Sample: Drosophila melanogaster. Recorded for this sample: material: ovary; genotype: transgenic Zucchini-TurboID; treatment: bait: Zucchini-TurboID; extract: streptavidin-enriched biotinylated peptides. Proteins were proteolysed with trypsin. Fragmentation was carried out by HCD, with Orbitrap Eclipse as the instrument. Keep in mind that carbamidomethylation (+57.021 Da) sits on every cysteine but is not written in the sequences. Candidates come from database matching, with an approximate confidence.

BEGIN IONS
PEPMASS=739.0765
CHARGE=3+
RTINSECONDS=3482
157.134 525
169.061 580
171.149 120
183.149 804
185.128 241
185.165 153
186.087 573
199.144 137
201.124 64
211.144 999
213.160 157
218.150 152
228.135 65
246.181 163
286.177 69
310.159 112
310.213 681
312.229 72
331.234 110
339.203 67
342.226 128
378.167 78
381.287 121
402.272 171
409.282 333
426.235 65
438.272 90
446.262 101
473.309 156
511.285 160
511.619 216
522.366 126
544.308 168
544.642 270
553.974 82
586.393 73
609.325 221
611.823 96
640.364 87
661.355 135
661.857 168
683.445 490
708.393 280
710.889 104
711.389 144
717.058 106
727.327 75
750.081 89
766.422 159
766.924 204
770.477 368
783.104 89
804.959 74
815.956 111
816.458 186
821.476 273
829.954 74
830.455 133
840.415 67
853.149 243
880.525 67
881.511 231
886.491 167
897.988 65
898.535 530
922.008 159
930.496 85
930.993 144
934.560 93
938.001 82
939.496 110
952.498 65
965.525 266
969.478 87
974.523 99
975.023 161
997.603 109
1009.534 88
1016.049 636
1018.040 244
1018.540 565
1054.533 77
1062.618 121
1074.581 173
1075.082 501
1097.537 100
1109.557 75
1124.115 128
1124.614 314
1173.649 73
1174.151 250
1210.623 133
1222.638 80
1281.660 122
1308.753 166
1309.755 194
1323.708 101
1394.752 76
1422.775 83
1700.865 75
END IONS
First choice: AITSAYYRGAVGALLVYDIAK
Probability: 0.99
Mods: none
Elemental formula: C103H163N25O29
Precursor mass error: +1.3 ppm
Bond coverage: 15 of 20
Neutral mass: 2214.208 Da
Interpreted peaks:
  1016.049 y19²⁺
  157.134 a2
  708.393 y6
  821.476 y7
  965.525 y18²⁺
  185.128 b2
  609.325 y5
  886.491 y16²⁺
  922.008 y17²⁺
  218.150 y2
  1210.623 b12
  1281.660 b13
  1062.618 y10
  331.234 y3
  446.262 y4
  934.560 y8
  378.167 internal VYD
  1054.533 b10
  1394.752 b14
  804.959 y15²⁺
  286.177 b3
  426.235 b5-H2O
  228.135 internal GAV
  201.124 y2-NH3